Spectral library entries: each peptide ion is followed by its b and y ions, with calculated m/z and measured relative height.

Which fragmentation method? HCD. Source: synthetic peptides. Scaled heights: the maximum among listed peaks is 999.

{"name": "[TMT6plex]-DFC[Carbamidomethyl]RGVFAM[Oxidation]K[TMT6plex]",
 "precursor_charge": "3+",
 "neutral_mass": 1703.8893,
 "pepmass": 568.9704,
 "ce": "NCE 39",
 "peaks": [[376.276, 999, "y1"], [345.197, 823, "b1"], [404.702, 621, "b4++"], [492.266, 419, "b2"], [556.281, 419, "b7++"], [591.800, 378, "b8++"], [652.296, 324, "b3"], [523.311, 230, "y2"], [594.348, 230, "y3"], [433.213, 189, "b5++"], [482.747, 162, "b6++"], [680.857, 162, "y9++"], [741.417, 149, "y4"], [808.397, 67, "b4"], [262.159, 54, "y2++"], [297.678, 54, "y3++"], [371.212, 40, "y4++"], [527.307, 40, "y7++"], [897.507, 40, "y6"], [1111.556, 40, "b7"], [1182.593, 40, "b8"]]}

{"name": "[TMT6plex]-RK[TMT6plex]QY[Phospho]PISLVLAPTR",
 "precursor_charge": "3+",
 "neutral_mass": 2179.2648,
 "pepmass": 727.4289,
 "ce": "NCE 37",
 "peaks": [[175.119, 999, "y1"], [812.473, 819, "b9++"], [557.812, 569, "b4++"], [869.015, 480, "b10++"], [436.298, 440, "b3++"], [557.341, 440, "y5"], [762.939, 400, "b8++"], [904.534, 380, "b11++"], [1066.662, 380, "y10"], [373.219, 370, "y3"], [444.257, 370, "y4"], [856.525, 360, "y8"], [386.271, 300, "b1"], [656.409, 300, "y6"], [662.881, 260, "b6++"], [706.397, 240, "b7++"], [372.268, 230, "b2++"], [769.493, 220, "y7"], [898.008, 220, "y13++"], [606.339, 110, "b5++"], [1309.692, 100, "y11"]]}

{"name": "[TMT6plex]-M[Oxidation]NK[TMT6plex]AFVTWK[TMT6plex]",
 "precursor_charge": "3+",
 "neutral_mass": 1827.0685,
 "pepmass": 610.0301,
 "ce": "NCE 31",
 "peaks": [[663.403, 999, "y3"], [583.344, 685, "b6++"], [562.355, 627, "y2"], [533.810, 588, "b5++"], [376.276, 548, "y1"], [762.471, 490, "y4"], [726.442, 392, "y8++"], [633.868, 313, "b7++"], [460.275, 294, "b4++"], [909.540, 274, "y5"], [424.757, 157, "b3++"], [980.577, 137, "y6"], [669.421, 118, "y7++"], [377.206, 98, "b1"], [332.205, 39, "y3++"], [491.249, 20, "b2"], [919.544, 20, "b4"], [1165.680, 20, "b6"]]}